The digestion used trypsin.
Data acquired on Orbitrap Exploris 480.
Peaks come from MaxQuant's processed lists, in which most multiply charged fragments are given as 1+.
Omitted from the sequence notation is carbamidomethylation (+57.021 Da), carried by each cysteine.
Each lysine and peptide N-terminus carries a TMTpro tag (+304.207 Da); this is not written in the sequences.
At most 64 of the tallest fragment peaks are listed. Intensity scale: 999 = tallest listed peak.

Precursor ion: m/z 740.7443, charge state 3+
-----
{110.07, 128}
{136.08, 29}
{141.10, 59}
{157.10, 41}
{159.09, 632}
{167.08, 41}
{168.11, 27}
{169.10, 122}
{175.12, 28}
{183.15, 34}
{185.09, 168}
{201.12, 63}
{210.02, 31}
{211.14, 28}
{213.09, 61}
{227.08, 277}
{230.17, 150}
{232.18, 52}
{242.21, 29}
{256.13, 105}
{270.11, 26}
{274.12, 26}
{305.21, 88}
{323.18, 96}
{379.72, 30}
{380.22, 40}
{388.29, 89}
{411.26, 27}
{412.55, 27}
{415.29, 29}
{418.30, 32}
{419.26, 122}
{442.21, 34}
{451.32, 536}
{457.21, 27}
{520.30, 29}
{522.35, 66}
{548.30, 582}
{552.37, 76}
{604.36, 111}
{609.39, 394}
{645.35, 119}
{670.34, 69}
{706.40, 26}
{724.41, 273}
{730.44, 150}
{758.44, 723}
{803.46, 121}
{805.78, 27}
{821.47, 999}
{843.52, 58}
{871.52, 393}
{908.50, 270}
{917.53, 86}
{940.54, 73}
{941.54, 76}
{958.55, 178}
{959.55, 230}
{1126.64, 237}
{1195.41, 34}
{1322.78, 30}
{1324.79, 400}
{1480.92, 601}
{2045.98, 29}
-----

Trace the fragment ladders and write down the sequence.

The uncharged mass of the precursor at m/z 740.7443 (3+) is 2219.211 Da.

Starting from water plus a proton (19.018), the y series reads from the C-terminus:
y1 451.32: +432.30 = K(+304.21)
y2 552.37: +101.05 = T
y3 609.39: +57.02 = G
y4 724.41: +115.02 = D
y5 821.47: +97.06 = P
y6 908.50: +87.03 = S
Delta mass, final y ion to intact peptide (MH+): 1311.72 = unidentified residues

b series | from N-terminus | start H+ (1.007):
b1 419.26: +418.25 = N with the terminal +304.21
b2 548.30: +129.04 = E
b3 645.35: +97.05 = P
b4 758.44: +113.09 = L/I
b5 871.52: +113.08 = L/I
b6 958.55: +87.03 = S
b8 1126.64: +168.09 = possibly A + P

From b 1126.64, y 908.50 and the neutral mass: 186.09 = W

Combined: NEPLLS[168.09]WSPDGTK. These steps give only the mass of each gap. L is written for L/I.

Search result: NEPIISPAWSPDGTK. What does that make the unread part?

Gap 168.09 -> PA (168.090)
Peptide mass: 2219.208 Da (calculated).

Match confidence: 99%
Ion assignments: y5 (821.47); b4 (758.44); imm(W) (159.09); b2 (548.30); y1 (451.32); y3 (609.39); b5 (871.52); y4 (724.41); y6 (908.50); b8 (1126.64); b6 (958.55); internal-SP (185.09); a4 (730.44); b1 (419.26); internal-PA (169.10); y5-H2O (803.46); b3 (645.35); internal-SPA (256.13); intact tag (305.21); b6-H2O isotope (941.54); y2 (552.37); b6-H2O (940.54); internal-IS (201.12); internal-PD (213.09); internal-PA-CO (141.10); a5 (843.52); internal-SP-H2O (167.08); internal-SP-CO (157.10); internal-PI-CO (183.15); internal-SPAW (442.21); a2 (520.30); internal-PI (211.14); internal-PIIS (411.26); y4-H2O (706.40); internal-PDG (270.11); internal-WS (274.12)